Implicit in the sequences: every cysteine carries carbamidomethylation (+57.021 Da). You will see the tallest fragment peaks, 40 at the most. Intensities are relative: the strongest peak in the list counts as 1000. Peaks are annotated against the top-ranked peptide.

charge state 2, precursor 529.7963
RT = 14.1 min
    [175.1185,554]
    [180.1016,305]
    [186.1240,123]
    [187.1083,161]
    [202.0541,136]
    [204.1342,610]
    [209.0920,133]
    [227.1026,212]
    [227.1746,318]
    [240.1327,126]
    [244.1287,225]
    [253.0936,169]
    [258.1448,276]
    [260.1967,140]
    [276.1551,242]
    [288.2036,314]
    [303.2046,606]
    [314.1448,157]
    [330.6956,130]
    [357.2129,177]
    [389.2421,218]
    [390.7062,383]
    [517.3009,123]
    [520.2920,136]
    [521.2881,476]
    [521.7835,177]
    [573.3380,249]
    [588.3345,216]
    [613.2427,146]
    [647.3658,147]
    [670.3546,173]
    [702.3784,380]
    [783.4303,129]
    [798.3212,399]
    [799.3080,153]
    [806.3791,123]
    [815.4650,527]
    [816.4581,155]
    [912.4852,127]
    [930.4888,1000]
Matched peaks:
m/z 276.1551: y(2)
m/z 389.2421: y(3)
m/z 517.3009: y(4)
m/z 588.3345: y(5)
m/z 702.3784: y(6)
m/z 815.4650: y(7)
m/z 930.4888: y(8)
m/z 244.1287: b(2)
m/z 357.2129: b(3)
m/z 670.3546: b(6)
m/z 783.4303: b(7)
m/z 912.4852: b(8)
m/z 258.1448: y(2)-H2O
m/z 227.1026: b(2)-NH3
m/z 521.2881: p-NH3^2
m/z 314.1448: int NAQ
Rank 1: KDINAQLEK (confident)
Mods: none
Molecular formula: C45H79N13O16
Theoretical neutral mass: 1057.5768 Da
Precursor error: +1.2 ppm
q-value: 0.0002
Measured neutral mass: 1057.578 Da
Residues the ladder does not order: none

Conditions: The sample derives from Nicotiana benthamiana. Sample details: material: leaf; treatment: biotin labelling; time: 30 min; extract: streptavidin enrichment of biotinylated proteins. The sample was digested using trypsin. The instrument in this experiment was Q Exactive; ions were fragmented by HCD.